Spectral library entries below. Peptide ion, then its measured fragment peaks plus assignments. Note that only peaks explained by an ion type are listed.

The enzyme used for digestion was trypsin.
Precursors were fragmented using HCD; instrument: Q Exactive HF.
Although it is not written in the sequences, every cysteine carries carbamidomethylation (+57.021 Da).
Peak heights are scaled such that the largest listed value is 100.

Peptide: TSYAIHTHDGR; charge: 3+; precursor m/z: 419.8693
    110.071, 100 = imm H
    112.087, 12 = imm R-17
    136.075, 87 = imm Y
    158.092, 19 = y1-17
    161.092, 51 = a2
    175.118, 44 = y1
    189.086, 18 = b2
    232.139, 82 = y2
    322.139, 11 = int(SYA)
    347.165, 11 = y3
    352.663, 22 = y6-18(2+)
    361.669, 37 = y6(2+)
    409.205, 9 = y7-18(2+)
    418.210, 7 = y7(2+)
    444.721, 7 = y8-18(2+)
    453.729, 14 = y8(2+)
    484.224, 22 = y4
    585.270, 47 = y5
    722.327, 26 = y6
Est. probability: 99%

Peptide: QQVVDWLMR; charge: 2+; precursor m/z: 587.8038
    101.071, 29 = a1
    158.092, 15 = y1-17
    159.091, 29 = imm W
    175.118, 77 = y1
    239.113, 66 = b2-18
    240.097, 79 = b2-17
    257.123, 19 = b2
    289.131, 16 = y2-17
    302.113, 11 = int(DW)
    306.158, 24 = y2
    338.181, 20 = b3-18
    339.164, 40 = b3-17
    419.242, 20 = y3
    552.275, 17 = b5-18
    570.285, 17 = b5
    578.798, 40 = precursor-18(2+)
    605.320, 100 = y4
    720.346, 77 = y5
    819.414, 73 = y6
    918.482, 66 = y7
    1028.526, 10 = y8-18
    1029.518, 11 = y8-17
Est. probability: 99%

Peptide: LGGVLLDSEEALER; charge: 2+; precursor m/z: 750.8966
    102.055, 2 = imm E
    129.102, 43 = int(GV-28)
    143.117, 9 = a2
    157.096, 5 = int(GV)
    157.133, 3 = int(AL-28)
    171.112, 26 = b2
    175.118, 33 = y1
    185.128, 6 = int(AL)
    185.164, 6 = int(VL-28)
    199.180, 16 = int(LL-28)
    200.138, 5 = a3
    213.159, 5 = int(VL)
    214.118, 39 = int(GGV)
    227.174, 12 = int(LL)
    228.133, 79 = b3
    270.180, 10 = int(GVL)
    287.134, 3 = y2-17
    299.206, 96 = a4
    304.160, 8 = y2
    327.201, 63 = b4
    342.201, 3 = int(LLD)
    412.290, 27 = a5
    417.244, 6 = y3
    440.286, 20 = b5
    488.280, 14 = y4
    617.323, 12 = y5
    746.362, 10 = y6
    833.396, 53 = y7
    930.407, 5 = y8-18
    948.423, 100 = y8
    1043.502, 4 = y9-18
    1061.506, 98 = y9
    1156.572, 3 = y10-18
    1174.590, 80 = y10
    1273.650, 3 = y11
    1330.675, 4 = y12
    1387.704, 6 = y13
Est. probability: 99%

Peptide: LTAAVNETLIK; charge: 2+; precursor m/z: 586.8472
    102.055, 10 = imm E
    115.086, 14 = int(AA-28)
    129.102, 43 = y1-18
    130.086, 23 = y1-17
    143.081, 11 = int(AA)
    143.117, 40 = int(AV-28)
    145.096, 25 = int(TA-28)
    147.112, 45 = y1
    171.112, 14 = int(AV)
    173.091, 26 = int(TA)
    186.121, 11 = int(VN-28)
    187.143, 88 = a2
    197.128, 100 = b2-18
    214.117, 8 = int(VN)
    215.138, 48 = b2
    242.148, 8 = int(AAV)
    244.091, 16 = int(NE)
    244.128, 16 = int(TAA)
    260.195, 21 = y2
    268.164, 49 = b3-18
    286.176, 11 = b3
    327.128, 15 = int(NET-18)
    343.159, 7 = int(VNE)
    343.198, 9 = int(TAAV)
    345.138, 9 = int(NET)
    373.279, 8 = y3
    458.221, 8 = int(NETL)
    474.327, 18 = y4
    603.369, 8 = y5
    682.344, 7 = b7-17
    717.411, 44 = y6
    798.475, 8 = y7-18
    816.479, 36 = y7
    887.516, 38 = y8
    958.551, 50 = y9
    1059.600, 15 = y10
Est. probability: 99%

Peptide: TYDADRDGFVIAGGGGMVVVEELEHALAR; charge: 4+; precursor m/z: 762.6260
    102.055, 12 = imm E
    104.053, 13 = imm M
    110.071, 16 = imm H
    120.081, 100 = imm F
    136.075, 78 = imm Y
    157.133, 23 = int(IA-28)
    171.149, 10 = int(VV-28)
    175.119, 36 = y1
    185.128, 22 = int(IA)
    185.164, 27 = int(VI-28)
    199.144, 13 = int(VV)
    201.123, 16 = int(VE-28)
    213.159, 15 = int(VI)
    229.118, 10 = int(VE)
    237.122, 91 = a2
    242.149, 11 = int(IAG)
    246.156, 17 = y2
    265.117, 16 = b2
    359.239, 12 = y3
    430.277, 22 = y4
    521.218, 11 = b9(2+)
    567.336, 36 = y5
    583.810, 12 = y10(2+)
    633.345, 20 = y11(2+)
    682.878, 15 = y12(2+)
    696.377, 21 = y6
    809.459, 19 = y7
    833.929, 11 = y16(2+)
    862.443, 38 = y17(2+)
    897.958, 26 = y18(2+)
    938.504, 32 = y8
    1013.426, 17 = a9
    1041.423, 83 = b9
    1067.545, 63 = y9
    1112.499, 35 = a10
    1140.492, 95 = b10
    1166.613, 73 = y10
    1265.683, 64 = y11
    1364.748, 22 = y12
Est. probability: 99%

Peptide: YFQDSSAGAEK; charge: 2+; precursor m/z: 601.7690
    101.071, 16 = imm Q
    102.055, 2 = imm E
    120.081, 53 = imm F
    129.065, 5 = int(AG)
    129.102, 29 = y1-18
    130.086, 11 = y1-17
    136.075, 100 = imm Y
    147.112, 15 = y1
    244.091, 4 = int(QD)
    258.144, 8 = y2-18
    283.143, 50 = a2
    311.137, 7 = b2
    347.191, 5 = y3
    404.213, 13 = y4
    437.697, 7 = y9-18(2+)
    475.250, 9 = y5
    562.280, 5 = y6
    649.313, 13 = y7
    764.339, 17 = y8
    874.380, 4 = y9-18
    875.371, 16 = y9-17
    892.397, 13 = y9
    1039.469, 5 = y10
Est. probability: 99%